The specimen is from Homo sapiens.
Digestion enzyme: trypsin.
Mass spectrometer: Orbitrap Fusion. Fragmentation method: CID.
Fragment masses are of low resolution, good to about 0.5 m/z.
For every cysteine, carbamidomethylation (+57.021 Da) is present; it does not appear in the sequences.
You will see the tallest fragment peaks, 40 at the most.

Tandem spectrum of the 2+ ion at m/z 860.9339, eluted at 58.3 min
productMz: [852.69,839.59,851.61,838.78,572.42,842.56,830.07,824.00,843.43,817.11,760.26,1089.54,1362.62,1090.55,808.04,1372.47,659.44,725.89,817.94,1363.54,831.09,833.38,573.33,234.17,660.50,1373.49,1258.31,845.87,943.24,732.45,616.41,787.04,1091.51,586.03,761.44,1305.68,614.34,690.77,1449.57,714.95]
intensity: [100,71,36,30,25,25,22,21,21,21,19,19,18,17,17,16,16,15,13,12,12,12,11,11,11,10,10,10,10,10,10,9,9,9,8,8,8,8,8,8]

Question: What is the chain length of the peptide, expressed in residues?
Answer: 17 residues in total.

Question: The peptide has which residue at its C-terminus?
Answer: K, that is, lysine.

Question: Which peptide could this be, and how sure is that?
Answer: ASISGSEDITTSPQLSK
Confidence: 99%

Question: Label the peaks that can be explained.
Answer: y(2) at 234.17; y(5) at 572.42; y(6) at 659.44; y(7) at 760.26; y(10) at 1089.54; y(12) at 1305.68; y(13) at 1362.62; y(14) at 1449.57; b(7)-H2O at 614.34; precursor-H2O^2+ at 851.61; y(5) M+1 at 573.33; y(7) M+1 at 761.44; y(13) M+1 at 1363.54

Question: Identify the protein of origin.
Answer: Chromodomain-helicase-DNA-binding protein 7 (CHD7, Q9P2D1), residues 2372 to 2388.

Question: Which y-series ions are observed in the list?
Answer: y2, y5, y6, y7, y10, y12, y13 and y14.

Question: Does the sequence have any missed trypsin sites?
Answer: No, none.

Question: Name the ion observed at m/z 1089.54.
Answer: m/z 1089.54 is assigned as y(10), that is, the last 10 residues (DITTSPQLSK), charge 1+.